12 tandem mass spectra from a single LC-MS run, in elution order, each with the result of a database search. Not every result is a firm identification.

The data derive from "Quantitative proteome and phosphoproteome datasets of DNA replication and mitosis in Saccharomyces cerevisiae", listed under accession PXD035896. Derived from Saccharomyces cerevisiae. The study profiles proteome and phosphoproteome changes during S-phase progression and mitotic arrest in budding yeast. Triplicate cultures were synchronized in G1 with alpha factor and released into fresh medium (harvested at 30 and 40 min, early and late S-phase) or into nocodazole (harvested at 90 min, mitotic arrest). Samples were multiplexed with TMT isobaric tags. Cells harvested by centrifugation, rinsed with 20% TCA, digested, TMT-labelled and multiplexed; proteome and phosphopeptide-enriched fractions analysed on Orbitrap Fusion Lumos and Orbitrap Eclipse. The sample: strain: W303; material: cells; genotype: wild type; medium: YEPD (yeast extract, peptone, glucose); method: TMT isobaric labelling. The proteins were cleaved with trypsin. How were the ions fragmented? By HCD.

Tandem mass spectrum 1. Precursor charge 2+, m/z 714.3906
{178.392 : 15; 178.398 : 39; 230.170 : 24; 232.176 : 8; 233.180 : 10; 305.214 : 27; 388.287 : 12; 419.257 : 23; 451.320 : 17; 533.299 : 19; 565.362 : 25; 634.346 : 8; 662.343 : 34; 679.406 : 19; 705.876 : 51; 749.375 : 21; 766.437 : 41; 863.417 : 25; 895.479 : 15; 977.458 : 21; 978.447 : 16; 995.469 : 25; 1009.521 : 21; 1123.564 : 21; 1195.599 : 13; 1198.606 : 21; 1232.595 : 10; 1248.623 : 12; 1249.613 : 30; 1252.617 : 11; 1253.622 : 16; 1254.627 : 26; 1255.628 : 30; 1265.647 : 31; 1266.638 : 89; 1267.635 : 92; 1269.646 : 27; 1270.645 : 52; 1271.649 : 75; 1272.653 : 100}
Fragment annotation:
intact tag: 305.214
b1: 419.257
y1: 451.320
b2: 533.299
y2: 565.362
a3: 634.346
b3: 662.343
y3: 679.406
p-NH3^2: 705.876
b4: 749.375
y4: 766.437
b5: 863.417
y5: 895.479
b6: 977.458
y6: 1009.521
ID: (tmtpro)-NNESNNK(tmtpro) - 0.95
Molecular formula: C46[13C]14H100N14[15N]4O21
Precursor error: +0.3 ppm
Matched intensity: 31%
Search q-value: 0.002

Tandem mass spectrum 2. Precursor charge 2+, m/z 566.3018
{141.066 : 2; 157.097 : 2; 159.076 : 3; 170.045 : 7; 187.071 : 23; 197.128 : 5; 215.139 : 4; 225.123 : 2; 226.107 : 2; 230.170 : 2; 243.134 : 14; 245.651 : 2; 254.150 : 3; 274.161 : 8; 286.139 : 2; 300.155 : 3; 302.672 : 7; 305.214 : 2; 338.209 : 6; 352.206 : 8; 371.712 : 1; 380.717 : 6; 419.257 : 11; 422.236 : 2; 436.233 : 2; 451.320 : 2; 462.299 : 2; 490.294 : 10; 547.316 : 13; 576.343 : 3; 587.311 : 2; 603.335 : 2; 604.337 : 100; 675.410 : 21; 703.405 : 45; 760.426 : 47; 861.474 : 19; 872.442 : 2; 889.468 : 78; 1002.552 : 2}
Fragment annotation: nothing assigned
ID: no reliable match

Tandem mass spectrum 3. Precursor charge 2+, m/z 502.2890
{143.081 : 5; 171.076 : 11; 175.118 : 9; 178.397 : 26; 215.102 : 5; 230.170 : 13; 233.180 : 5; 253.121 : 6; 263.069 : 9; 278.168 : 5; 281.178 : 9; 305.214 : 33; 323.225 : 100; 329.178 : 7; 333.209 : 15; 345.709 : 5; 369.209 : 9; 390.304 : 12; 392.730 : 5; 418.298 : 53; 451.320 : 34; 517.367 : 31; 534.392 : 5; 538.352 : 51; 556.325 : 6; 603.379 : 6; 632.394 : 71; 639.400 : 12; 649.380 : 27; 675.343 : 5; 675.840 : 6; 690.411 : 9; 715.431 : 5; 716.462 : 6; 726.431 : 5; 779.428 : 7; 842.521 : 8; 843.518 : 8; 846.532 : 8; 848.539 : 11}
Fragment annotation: nothing assigned
ID: unknown

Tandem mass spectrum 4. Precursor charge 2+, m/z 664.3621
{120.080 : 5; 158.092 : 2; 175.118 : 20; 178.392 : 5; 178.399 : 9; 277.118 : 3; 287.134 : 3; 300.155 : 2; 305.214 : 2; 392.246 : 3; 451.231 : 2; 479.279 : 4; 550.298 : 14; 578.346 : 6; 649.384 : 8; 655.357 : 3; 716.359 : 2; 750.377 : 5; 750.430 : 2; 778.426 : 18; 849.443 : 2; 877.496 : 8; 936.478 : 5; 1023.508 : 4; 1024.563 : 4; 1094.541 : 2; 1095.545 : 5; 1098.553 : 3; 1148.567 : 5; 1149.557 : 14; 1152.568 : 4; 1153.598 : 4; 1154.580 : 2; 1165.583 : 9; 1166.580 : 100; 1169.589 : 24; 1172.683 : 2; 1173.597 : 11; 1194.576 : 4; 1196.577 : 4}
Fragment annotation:
immonium F: 120.080
y1-NH3: 158.092
y1: 175.118
internal-GEL: 300.155
intact tag: 305.214
b1: 392.246
b2: 479.279
y4: 550.298
p-H2O^2: 655.357
a5: 750.430
b5: 778.426
y7: 849.443
y8: 936.478
b8: 1153.598
ID: (tmtpro)-SSGELIDFR - 0.45

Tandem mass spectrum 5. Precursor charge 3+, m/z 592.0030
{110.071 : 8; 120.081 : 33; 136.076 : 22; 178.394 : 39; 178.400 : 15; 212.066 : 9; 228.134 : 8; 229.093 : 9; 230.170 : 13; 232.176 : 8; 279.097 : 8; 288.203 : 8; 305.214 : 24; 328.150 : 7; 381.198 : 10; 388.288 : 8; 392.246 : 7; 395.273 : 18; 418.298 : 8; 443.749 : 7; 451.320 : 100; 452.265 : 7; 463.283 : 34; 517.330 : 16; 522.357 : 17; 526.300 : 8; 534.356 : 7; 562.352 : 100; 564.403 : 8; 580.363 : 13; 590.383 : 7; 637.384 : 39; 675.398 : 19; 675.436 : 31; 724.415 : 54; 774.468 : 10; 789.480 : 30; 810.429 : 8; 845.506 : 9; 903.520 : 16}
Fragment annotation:
immonium F: 120.081
internal-IN: 228.134
internal-NN: 229.093
intact tag: 305.214
b1: 392.246
y1: 451.320
b2: 463.283
a3: 534.356
b3: 562.352
y2: 580.363
y3: 637.384
b4: 675.436
y4: 724.415
b5: 789.480
b6: 903.520
ID: (tmtpro)-SAVINNFSGEK(tmtpro) - 0.99
Molecular formula: C66[13C]14H130N16[15N]4O24
Precursor error: -2.6 ppm
Matched intensity: 63%
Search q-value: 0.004

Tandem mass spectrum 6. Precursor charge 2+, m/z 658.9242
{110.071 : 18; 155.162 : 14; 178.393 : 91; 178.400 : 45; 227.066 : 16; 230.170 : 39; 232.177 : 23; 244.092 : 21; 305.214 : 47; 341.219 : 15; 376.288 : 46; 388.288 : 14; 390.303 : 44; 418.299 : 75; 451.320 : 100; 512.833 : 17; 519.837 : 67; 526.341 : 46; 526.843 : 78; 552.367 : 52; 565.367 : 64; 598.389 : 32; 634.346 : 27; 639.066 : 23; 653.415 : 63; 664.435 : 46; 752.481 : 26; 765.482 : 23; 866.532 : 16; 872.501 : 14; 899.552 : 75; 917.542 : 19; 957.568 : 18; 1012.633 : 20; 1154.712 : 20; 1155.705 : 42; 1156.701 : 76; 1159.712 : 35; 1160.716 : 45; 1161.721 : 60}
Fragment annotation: nothing assigned
ID: no confident match

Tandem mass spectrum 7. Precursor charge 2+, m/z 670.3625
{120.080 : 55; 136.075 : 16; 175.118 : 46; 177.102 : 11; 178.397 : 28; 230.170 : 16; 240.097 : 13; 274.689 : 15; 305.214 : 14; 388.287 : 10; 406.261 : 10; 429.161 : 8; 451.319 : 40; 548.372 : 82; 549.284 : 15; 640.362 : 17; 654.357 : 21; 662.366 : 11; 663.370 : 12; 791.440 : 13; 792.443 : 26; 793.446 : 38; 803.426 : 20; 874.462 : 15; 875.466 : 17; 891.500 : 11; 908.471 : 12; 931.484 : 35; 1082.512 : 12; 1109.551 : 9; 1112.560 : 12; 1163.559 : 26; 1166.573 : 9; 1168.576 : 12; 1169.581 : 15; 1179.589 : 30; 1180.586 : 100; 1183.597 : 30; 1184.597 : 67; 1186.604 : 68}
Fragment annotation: nothing assigned
ID: not identified

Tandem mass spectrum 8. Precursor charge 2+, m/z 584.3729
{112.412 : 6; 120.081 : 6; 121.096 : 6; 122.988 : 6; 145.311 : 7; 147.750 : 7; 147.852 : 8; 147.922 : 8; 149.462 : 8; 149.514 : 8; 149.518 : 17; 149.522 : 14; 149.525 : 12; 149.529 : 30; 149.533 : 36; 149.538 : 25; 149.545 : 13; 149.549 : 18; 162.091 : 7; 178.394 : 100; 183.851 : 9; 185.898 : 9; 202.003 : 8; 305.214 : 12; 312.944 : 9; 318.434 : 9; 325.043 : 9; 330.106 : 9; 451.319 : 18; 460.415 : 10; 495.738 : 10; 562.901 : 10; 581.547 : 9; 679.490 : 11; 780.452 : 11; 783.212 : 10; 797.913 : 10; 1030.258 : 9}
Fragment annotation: nothing assigned
ID: unassigned

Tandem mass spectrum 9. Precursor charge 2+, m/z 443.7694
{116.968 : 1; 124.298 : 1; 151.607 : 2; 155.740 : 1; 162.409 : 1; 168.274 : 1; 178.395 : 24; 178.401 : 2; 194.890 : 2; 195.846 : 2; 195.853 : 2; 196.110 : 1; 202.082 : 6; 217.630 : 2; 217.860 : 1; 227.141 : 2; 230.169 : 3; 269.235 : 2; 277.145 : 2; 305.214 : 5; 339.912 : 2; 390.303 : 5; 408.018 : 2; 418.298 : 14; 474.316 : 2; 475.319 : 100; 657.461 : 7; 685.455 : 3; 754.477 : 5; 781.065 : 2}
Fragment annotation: nothing assigned
ID: no peptide assigned

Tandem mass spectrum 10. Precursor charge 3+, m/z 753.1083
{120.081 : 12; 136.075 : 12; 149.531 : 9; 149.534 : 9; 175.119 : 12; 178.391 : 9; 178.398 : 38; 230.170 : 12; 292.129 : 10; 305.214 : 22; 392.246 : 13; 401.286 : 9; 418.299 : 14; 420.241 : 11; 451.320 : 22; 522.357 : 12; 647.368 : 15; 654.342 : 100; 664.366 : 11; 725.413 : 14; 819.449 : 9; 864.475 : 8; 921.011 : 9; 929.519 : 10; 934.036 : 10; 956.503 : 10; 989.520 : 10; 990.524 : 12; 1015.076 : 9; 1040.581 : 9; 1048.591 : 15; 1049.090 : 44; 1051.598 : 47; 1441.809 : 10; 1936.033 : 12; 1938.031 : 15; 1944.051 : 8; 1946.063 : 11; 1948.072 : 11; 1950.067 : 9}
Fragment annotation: nothing assigned
ID: not identified

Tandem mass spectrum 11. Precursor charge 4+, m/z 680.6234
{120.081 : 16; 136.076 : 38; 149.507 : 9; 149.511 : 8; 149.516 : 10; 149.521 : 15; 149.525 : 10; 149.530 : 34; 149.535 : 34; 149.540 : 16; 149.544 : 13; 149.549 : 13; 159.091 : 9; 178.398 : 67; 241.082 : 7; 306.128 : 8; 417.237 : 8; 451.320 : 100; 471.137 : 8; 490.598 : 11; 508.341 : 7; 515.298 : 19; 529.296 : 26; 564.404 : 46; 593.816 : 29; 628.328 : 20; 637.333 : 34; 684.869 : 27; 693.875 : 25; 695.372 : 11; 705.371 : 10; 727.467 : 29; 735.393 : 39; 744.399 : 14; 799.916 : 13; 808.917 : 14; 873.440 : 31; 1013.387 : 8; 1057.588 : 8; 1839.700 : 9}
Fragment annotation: nothing assigned
ID: none found

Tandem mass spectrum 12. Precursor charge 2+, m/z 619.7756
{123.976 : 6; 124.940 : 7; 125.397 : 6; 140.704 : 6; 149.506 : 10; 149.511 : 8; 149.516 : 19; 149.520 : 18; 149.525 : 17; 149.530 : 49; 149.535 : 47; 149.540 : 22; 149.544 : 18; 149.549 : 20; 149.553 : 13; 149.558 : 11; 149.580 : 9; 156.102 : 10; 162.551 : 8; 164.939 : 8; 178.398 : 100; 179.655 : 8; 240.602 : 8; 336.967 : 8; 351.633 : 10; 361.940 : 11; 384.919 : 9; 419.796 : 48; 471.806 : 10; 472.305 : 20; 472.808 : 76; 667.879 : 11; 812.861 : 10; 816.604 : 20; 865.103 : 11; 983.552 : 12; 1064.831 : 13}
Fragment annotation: nothing assigned
ID: no confident match